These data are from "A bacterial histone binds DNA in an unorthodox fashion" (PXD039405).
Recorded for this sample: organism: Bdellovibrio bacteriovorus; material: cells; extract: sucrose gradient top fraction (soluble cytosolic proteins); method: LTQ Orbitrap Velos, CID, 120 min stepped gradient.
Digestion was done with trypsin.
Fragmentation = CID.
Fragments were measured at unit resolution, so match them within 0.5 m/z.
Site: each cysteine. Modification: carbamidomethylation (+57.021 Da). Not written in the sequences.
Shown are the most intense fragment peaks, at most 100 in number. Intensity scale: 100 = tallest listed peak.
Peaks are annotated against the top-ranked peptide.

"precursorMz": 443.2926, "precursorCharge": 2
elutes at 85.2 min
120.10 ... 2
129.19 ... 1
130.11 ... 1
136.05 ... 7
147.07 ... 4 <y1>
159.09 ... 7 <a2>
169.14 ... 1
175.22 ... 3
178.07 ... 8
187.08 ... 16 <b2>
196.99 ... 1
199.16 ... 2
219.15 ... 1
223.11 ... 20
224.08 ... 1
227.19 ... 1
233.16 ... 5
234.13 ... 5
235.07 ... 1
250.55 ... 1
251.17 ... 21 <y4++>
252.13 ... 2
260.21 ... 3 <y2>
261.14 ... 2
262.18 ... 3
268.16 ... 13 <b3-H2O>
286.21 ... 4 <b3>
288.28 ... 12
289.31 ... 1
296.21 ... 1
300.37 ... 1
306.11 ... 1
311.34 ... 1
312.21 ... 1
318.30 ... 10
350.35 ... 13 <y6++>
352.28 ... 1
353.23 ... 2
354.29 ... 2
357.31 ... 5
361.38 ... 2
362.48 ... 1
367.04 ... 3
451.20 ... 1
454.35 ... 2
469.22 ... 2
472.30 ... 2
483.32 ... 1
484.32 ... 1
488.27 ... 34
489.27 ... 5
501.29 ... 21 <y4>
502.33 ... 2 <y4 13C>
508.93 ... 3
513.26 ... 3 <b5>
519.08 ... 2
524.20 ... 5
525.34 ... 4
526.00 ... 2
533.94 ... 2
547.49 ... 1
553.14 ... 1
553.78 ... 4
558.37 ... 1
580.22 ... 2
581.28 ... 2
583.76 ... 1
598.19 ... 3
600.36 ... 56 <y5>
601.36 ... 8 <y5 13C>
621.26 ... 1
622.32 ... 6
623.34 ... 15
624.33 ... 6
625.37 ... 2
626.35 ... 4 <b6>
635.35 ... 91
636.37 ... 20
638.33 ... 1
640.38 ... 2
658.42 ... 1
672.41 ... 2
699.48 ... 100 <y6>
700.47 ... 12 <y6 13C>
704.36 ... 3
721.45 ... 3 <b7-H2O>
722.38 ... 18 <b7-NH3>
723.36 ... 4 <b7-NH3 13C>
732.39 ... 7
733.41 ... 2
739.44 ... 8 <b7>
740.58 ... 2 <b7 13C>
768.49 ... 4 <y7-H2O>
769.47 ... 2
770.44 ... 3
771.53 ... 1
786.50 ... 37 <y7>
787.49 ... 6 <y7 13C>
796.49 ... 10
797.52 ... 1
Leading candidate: VSVVQIIK
How sure: 99%
Chemical formula: C41H76N10O11 | Theoretical neutral mass: 884.5695 Da | Share of listed intensity explained: 50% | Bond coverage: 7 of 7 | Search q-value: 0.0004 | Observed mass: 884.571 Da | Residues the ladder does not order: none